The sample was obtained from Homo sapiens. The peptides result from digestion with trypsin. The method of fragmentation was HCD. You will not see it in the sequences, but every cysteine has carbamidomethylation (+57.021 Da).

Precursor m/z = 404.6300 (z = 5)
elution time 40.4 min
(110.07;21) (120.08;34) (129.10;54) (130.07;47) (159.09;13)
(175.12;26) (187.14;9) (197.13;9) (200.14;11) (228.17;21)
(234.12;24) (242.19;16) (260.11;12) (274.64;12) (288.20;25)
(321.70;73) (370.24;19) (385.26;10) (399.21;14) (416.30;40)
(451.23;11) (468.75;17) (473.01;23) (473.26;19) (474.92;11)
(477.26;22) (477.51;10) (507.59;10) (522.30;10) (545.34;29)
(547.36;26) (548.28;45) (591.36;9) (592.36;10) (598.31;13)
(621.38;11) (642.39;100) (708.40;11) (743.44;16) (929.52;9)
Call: LKQLNLNHEWTPEKLR, probability 90%
PTMs: none
Formula: C91H147N27O25
Precursor mass error: +3.7 ppm
Matched intensity: 48%
Cleavages seen: 11 of 15
Organism: Homo sapiens
Precursor neutral mass: 2018.114 Da
Fragment matches:
110.07 → imm(H)
159.09 → imm(W)
175.12 → y1
200.14 → y3-NH3(2+)
242.19 → b2
288.20 → y2
321.70 → y5(2+)
370.24 → b3
399.21 → y9(3+)
416.30 → y3
474.92 → y11(3+)
545.34 → y4
598.31 → y9(2+)
642.39 → y5
743.44 → y6
929.52 → y7